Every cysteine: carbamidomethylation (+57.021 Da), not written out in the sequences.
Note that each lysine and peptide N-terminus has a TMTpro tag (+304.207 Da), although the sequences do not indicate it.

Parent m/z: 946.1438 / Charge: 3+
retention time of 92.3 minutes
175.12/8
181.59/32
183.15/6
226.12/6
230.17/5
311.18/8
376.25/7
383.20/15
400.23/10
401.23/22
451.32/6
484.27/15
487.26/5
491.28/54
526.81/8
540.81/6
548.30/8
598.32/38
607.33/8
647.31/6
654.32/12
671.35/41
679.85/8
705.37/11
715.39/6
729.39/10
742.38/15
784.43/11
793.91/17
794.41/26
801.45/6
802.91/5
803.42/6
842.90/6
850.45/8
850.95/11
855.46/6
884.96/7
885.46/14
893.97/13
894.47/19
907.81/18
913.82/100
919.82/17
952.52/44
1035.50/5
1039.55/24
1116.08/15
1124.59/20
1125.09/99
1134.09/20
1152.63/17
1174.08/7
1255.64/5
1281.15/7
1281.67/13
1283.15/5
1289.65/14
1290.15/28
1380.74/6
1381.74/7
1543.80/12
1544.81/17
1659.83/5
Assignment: ADGPRPS(+79.97)LDYVELSPLAPSSPQR
Reliability: 99%
Close rivals: none in contention
Modifications: phosphorylation on S7
Chemical formula: C115[13C]7H196N31[15N]2O42P
Precursor error: -1.2 ppm
Intensity explained: 56%
Neutral mass: 2835.410 Da
Stretches of unproven order: P4-R5, P6-D9, P18-S19, P21-Q22
Interpreted peaks:
| m/z | ion |
|---|---|
| 175.12 | y1 |
| 226.12 | int PQ |
| 311.18 | int GPR |
| 376.25 | b1 |
| 383.20 | y3-NH3 |
| 400.23 | y3 |
| 401.23 | b5++ |
| 484.27 | b7-H3PO4++ |
| 487.26 | y4 |
| 491.28 | b2 |
| 540.81 | b8-H3PO4++ |
| 548.30 | b3 |
| 598.32 | b9-H3PO4++ |
| 647.31 | b9++ |
| 654.32 | y6-NH3 |
| 671.35 | y6 |
| 679.85 | b10-H3PO4++ |
| 729.39 | b11-H3PO4++ |
| 742.38 | y7 |
| 784.43 | b5-NH3 |
| 793.91 | b12-H3PO4++ |
| 794.41 | b12-H3PO4++ isotope |
| 801.45 | b5 |
| 842.90 | b12++ |
| 850.45 | b13-H3PO4++ |
| 850.95 | b13-H3PO4++ isotope |
| 855.46 | y8 |
| 893.97 | b14-H3PO4++ |
| 894.47 | b14-H3PO4++ isotope |
| 952.52 | y9 |
| 1039.55 | y10 |
| 1124.59 | y21-H3PO4++ |
| 1152.63 | y11 |
| 1281.67 | y12 |
| 1380.74 | y13 |
| 1381.74 | y13 isotope |
| 1543.80 | y14 |
| 1544.81 | y14 isotope |

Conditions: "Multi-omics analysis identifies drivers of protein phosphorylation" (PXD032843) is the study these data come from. The material is from Mus musculus. Urea lysis, reduction/alkylation, Lys-C/trypsin digestion, TMT16plex (heart, kidney) or TMT11plex (liver) labelling with pooled reference channel, Fe-NTA phosphopeptide enrichment; nanoLC on Orbitrap Eclipse/Lumos, SPS-MS3, FAIMS. Recorded for this sample: strain: Collaborative Cross strains (mixed in multiplex); material: heart; treatment: fasted 6 hours; extract: Fe-NTA phosphopeptide enrichment; multiplexed samples: male and female mice of 58 Collaborative Cross strains plus pooled reference. Peptides were generated by digestion with trypsin. These are HCD spectra.